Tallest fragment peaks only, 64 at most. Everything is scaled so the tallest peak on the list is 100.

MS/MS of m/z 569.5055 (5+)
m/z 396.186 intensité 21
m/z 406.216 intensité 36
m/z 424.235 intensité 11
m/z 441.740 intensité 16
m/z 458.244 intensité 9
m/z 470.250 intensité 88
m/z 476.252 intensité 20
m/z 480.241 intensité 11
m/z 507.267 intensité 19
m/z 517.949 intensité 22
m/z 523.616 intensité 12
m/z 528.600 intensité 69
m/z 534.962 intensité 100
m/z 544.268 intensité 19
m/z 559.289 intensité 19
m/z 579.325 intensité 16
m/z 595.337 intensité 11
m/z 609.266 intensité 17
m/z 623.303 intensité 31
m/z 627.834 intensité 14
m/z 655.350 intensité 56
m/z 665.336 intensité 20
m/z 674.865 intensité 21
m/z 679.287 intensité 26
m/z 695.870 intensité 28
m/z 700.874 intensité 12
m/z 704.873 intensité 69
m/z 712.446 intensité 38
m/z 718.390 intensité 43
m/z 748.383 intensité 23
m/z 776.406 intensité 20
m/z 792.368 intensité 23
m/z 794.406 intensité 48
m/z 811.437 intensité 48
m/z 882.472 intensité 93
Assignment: TGKHPGVLKDDVTSPGGTTIAGVHELEK
Estimated probability: 45%
Not ruled out: TGKHPGVLKDDVTSPGGTTIAGVHEIEK 45%
Observed mass: 2842.491 Da
Annotation (best match): {"882.47": "y8", "470.25": "y14 3+", "704.87": "y14 2+", "655.35": "y5", "794.41": "y7-NH3", "811.44": "y7", "718.39": "b14 2+", "406.22": "y7 2+", "695.87": "y14-H2O 2+", "748.38": "y15 2+", "674.87": "b13 2+", "441.74": "y8 2+", "627.83": "y12 2+", "424.24": "b4"}

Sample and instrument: Taxonomy: Arabidopsis thaliana. The sample: material: rosette leaf, StrepTactin affinity eluate. The digest was prepared with trypsin. Acquisition was done on Q Exactive.